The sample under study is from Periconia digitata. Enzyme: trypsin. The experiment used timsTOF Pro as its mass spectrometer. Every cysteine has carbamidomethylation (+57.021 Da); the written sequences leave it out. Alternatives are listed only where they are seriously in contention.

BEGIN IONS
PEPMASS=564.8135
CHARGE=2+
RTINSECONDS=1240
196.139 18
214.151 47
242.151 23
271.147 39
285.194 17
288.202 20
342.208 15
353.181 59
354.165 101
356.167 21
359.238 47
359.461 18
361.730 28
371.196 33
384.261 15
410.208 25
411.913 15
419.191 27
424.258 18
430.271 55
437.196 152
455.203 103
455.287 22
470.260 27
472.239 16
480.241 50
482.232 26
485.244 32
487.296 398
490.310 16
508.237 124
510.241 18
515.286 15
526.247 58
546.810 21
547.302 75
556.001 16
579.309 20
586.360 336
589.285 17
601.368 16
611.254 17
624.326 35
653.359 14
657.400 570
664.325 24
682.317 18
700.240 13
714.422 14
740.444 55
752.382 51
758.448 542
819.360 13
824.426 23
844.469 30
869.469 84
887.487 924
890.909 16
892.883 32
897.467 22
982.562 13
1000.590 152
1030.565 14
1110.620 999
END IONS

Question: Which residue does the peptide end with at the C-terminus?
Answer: R, that is, arginine.

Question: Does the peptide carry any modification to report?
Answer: No.

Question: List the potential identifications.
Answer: QLETAVGAAIR (99%)

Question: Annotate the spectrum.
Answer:
214.151	a2+
242.151	b2+
288.202	y2+
342.208	y3-NH3+
353.181	b3-H2O+
354.165	b3-NH3+
359.238	y3+
371.196	b3+
430.271	y4+
455.203	b4-NH3+
472.239	b4+
487.296	y5+
526.247	b5-NH3+
586.360	y6+
624.326	b6-H2O+
657.400	y7+
740.444	y8-H2O+
752.382	b8-H2O+
758.448	y8+
824.426	b9-NH3+
869.469	y9-H2O+
887.487	y9+
982.562	y10-H2O+
1000.590	y10+

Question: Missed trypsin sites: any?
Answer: No.

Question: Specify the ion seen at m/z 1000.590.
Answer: The peak at m/z 1000.590 comes from y10+, that is, the last 10 residues (LETAVGAAIR), charge 1+.

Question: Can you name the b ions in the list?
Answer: b2, b3 and b4.

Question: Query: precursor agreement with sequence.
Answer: The calculated m/z equals 564.8222; accordingly, the error equals -15.4 ppm.